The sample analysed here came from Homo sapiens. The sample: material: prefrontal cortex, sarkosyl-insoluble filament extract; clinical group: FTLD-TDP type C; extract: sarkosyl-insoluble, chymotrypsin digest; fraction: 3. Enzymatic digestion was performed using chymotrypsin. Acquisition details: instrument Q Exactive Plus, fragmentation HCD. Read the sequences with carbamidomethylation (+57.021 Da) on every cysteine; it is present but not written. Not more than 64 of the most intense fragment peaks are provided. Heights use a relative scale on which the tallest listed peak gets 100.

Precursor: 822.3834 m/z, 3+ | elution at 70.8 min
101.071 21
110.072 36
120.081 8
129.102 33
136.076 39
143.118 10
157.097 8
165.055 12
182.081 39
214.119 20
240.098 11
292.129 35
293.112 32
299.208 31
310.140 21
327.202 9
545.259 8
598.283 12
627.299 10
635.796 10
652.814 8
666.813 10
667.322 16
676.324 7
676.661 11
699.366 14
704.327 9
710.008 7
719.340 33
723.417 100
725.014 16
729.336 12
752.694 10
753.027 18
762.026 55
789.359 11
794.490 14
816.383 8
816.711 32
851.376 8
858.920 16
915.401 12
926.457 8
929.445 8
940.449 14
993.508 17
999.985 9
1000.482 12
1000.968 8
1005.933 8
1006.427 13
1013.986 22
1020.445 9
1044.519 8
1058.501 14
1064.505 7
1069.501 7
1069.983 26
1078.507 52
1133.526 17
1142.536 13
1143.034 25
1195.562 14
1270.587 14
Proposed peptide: VGGIKEDTEEHHLRDYFEQY, very strong, 99%
PTMs: none | Formula: C109H157N29O37 | Monoisotopic mass: 2464.1295 Da | Precursor mass error: -0.5 ppm | Share of listed intensity explained: 61% | Order not fixed by the main ion series: E6-D7, T8-E10, R14-D15
Interpreted peaks: imm Q at 101.071, imm H at 110.072, imm F at 120.081, a2 at 129.102, imm Y at 136.076, b2 at 157.097, y1 at 182.081, b3 at 214.119, y2-H2O at 292.129, y2-NH3 at 293.112, a4 at 299.208, y2 at 310.140, b4 at 327.202, b11++ at 598.283, y9++ at 635.796, b12++ at 666.813, b7 at 699.366, y10++ at 704.327, y19+++ at 789.359, precursor-H2O+++ at 816.383, precursor-NH3+++ at 816.711, b15++ at 858.920, b16++ at 940.449, y15++ at 1005.933, y15++ M+1 at 1006.427, b17++ at 1013.986, y7 at 1020.445, b10 at 1058.501, b18-H2O++ at 1069.501, y16++ at 1069.983, b18++ at 1078.507, y8 at 1133.526, b19++ at 1142.536, b19++ M+1 at 1143.034, b11 at 1195.562, y9 at 1270.587